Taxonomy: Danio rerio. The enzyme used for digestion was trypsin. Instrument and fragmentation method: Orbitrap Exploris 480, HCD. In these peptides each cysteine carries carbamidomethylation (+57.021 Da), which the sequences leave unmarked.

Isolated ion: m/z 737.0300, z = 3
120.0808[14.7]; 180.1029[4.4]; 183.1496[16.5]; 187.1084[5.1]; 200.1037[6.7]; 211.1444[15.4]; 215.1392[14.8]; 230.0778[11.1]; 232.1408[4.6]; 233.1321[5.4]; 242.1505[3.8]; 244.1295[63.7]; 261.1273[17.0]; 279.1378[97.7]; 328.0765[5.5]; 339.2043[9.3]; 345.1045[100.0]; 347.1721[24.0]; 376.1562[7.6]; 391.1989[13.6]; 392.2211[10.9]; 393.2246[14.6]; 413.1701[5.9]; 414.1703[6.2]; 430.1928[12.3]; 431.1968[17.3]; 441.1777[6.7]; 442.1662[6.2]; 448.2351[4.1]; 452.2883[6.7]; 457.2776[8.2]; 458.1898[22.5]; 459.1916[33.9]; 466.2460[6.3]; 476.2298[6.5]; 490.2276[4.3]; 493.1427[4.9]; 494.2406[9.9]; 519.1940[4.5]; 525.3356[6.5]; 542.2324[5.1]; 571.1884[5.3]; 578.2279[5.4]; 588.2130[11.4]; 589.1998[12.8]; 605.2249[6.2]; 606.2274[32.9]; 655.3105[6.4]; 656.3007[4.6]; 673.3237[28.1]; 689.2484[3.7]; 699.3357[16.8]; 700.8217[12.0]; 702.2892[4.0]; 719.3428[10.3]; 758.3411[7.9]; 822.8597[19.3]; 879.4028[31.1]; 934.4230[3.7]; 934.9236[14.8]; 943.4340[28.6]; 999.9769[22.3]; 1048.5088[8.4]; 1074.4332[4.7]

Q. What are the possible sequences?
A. LPLQLEDAVRPEGEGDEEGR
Posterior probability: 0.99
Alternative assignments: nothing close

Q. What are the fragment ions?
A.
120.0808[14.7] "?"; 180.1029[4.4] "?"; 183.1496[16.5] "a2"; 187.1084[5.1] "?"; 200.1037[6.7] "?"; 211.1444[15.4] "b2"; 215.1392[14.8] "?"; 230.0778[11.1] "?"; 232.1408[4.6] "y2"; 233.1321[5.4] "?"; 242.1505[3.8] "?"; 244.1295[63.7] "?"; 261.1273[17.0] "?"; 279.1378[97.7] "?"; 328.0765[5.5] "?"; 339.2043[9.3] "internal PLQ"; 345.1045[100.0] "?"; 347.1721[24.0] "?"; 376.1562[7.6] "?"; 391.1989[13.6] "?"; 392.2211[10.9] "?"; 393.2246[14.6] "?"; 413.1701[5.9] "internal PEGE"; 414.1703[6.2] "?"; 430.1928[12.3] "?"; 431.1968[17.3] "?"; 441.1777[6.7] "?"; 442.1662[6.2] "?"; 448.2351[4.1] "?"; 452.2883[6.7] "b4"; 457.2776[8.2] "?"; 458.1898[22.5] "?"; 459.1916[33.9] "?"; 466.2460[6.3] "?"; 476.2298[6.5] "?"; 490.2276[4.3] "y4"; 493.1427[4.9] "?"; 494.2406[9.9] "?"; 519.1940[4.5] "?"; 525.3356[6.5] "?"; 542.2324[5.1] "?"; 571.1884[5.3] "?"; 578.2279[5.4] "?"; 588.2130[11.4] "?"; 589.1998[12.8] "?"; 605.2249[6.2] "?"; 606.2274[32.9] "?"; 655.3105[6.4] "?"; 656.3007[4.6] "y12-H2O++"; 673.3237[28.1] "?"; 689.2484[3.7] "?"; 699.3357[16.8] "y19+++"; 700.8217[12.0] "y13++"; 702.2892[4.0] "?"; 719.3428[10.3] "?"; 758.3411[7.9] "y14++"; 822.8597[19.3] "y15++"; 879.4028[31.1] "y16++"; 934.4230[3.7] "y17-H2O++"; 934.9236[14.8] "y17-NH3++"; 943.4340[28.6] "y17++"; 999.9769[22.3] "y18++"; 1048.5088[8.4] "y19++"; 1074.4332[4.7] "y10"